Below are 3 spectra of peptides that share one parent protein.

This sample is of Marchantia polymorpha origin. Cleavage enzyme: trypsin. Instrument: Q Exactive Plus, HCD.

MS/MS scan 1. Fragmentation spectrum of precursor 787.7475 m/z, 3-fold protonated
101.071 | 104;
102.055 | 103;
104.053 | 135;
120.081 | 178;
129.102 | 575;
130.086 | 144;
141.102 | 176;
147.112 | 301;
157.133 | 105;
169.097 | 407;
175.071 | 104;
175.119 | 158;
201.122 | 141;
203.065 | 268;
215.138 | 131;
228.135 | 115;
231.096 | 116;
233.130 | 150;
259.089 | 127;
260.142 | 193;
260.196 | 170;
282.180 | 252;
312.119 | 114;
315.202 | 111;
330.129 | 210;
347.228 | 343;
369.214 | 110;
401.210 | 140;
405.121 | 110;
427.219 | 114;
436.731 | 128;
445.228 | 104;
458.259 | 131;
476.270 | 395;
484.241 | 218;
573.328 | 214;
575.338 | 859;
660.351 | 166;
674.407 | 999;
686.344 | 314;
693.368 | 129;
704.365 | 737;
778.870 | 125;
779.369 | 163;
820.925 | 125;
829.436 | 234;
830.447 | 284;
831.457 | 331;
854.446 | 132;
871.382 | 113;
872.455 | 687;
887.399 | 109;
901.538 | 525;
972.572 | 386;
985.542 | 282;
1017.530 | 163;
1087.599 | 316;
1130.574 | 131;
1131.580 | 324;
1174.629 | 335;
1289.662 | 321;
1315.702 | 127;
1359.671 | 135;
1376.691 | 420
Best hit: MKTETLPALSDSDANLVVESLK - secure
Interpreted peaks:
102.06,imm(E)
104.05,imm(M)
129.10,y1-H2O
130.09,y1-NH3
141.10,int PA-CO
147.11,y1
169.10,int PA
175.07,int SD-CO
201.12,int LS
203.07,int SD
215.14,int TL
228.14,int NL
231.10,int TE
260.14,b2
260.20,y2
282.18,int LPA
347.23,y3
369.21,int PALS
401.21,b7²⁺
436.73,b8²⁺
445.23,int TETL
458.26,y4-H2O
476.27,y4
484.24,int PALSD
575.34,y5
674.41,y6
704.37,b6
778.87,b15-H2O²⁺
779.37,b15-H2O²⁺ iso1
820.93,y16-NH3²⁺
829.44,y16²⁺
854.45,b8-H2O
872.46,b8
901.54,y8
972.57,y9
985.54,b9
1087.60,y10
1174.63,y11
1289.66,y12
1359.67,y13-NH3
1376.69,y13

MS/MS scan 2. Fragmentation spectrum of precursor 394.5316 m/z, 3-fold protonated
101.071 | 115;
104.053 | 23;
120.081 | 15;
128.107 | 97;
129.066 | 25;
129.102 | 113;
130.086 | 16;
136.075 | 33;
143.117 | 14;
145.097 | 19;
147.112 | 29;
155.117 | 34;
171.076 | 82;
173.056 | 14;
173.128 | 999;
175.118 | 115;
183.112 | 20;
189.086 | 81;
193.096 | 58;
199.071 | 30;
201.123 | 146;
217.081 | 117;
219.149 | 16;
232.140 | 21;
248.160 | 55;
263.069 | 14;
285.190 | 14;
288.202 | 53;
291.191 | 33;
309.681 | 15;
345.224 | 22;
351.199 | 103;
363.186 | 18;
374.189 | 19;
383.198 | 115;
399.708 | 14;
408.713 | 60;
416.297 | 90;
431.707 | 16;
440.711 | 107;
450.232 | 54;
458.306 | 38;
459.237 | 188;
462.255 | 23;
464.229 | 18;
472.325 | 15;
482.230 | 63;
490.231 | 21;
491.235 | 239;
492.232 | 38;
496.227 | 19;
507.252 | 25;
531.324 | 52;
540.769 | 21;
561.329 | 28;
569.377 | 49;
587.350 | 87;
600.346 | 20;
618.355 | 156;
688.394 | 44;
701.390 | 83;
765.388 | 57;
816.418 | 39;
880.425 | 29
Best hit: TVTDM(ox)SDKLR - secure
Interpreted peaks:
104.05,imm(M)
173.13,a2
175.12,y1
183.11,b2-H2O
189.09,int TD-CO
199.07,int TD-H2O
201.12,b2
217.08,int TD
263.07,int DM(ox)
288.20,y2
309.68,y5²⁺
351.20,y6-CH4SO²⁺
374.19,y6-H2O²⁺
383.20,y6²⁺
408.71,y7-CH4SO²⁺
416.30,y3
431.71,y7-H2O²⁺
440.71,y7²⁺
459.24,y8-CH4SO²⁺
482.23,y8-H2O²⁺
491.24,y8²⁺
531.32,y4
540.77,y9²⁺
600.35,y5-H2O
618.36,y5
701.39,y6-CH4SO
765.39,y6
816.42,y7-CH4SO

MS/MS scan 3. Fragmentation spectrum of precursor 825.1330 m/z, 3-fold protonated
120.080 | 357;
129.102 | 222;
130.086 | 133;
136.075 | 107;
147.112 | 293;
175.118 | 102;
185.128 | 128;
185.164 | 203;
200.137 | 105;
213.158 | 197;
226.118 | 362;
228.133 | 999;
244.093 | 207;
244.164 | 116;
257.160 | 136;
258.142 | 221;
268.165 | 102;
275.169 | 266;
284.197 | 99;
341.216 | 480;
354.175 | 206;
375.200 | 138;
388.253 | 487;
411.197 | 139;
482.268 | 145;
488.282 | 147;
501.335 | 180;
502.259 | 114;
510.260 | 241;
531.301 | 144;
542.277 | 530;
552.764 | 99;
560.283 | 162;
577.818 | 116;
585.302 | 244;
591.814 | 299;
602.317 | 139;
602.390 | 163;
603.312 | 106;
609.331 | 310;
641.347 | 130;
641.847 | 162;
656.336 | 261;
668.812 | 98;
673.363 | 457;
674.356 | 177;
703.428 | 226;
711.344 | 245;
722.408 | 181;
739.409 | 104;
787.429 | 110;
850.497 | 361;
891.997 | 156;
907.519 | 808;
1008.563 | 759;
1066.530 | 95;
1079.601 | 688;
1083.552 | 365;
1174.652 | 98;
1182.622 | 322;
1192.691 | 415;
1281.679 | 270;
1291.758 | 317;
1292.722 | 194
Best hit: INIFNAPQQGVVIATGFTTIIQK - secure
Interpreted peaks:
120.08,imm(F)
129.10,y1-H2O
130.09,y1-NH3
147.11,y1
185.13,int IA
185.16,int VI-CO
200.14,a2
213.16,int VI
226.12,int PQ
228.13,b2
257.16,y2-H2O
258.14,y2-NH3
275.17,y2
284.20,int VIA
341.22,b3
354.18,int PQQ
375.20,int NIF
388.25,y3
411.20,int NAPQ
488.28,b4
501.34,y4
510.26,int PQQGV
531.30,y10-H2O²⁺
585.30,b5-NH3
602.32,b5
602.39,y5
609.33,int PQQGVV
656.34,b6-NH3
673.36,b6
703.43,y6
787.43,y22³⁺
850.50,y7
892.00,y17-H2O²⁺
907.52,y8
1008.56,y9
1066.53,b10-NH3
1079.60,y10
1083.55,b10
1182.62,b11
1192.69,y11
1281.68,b12
1291.76,y12

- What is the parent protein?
  Uncharacterized protein (MARPO_0112s0050, A0A2R6WC40).

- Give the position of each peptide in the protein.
  MKTETLPALSDSDANLVVESLK (97-118), TVTDMSDKLR (220-229), INIFNAPQQGVVIATGFTTIIQK (739-761).

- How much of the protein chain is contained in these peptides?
  Residue count: 55 covered of 1076 total (5%).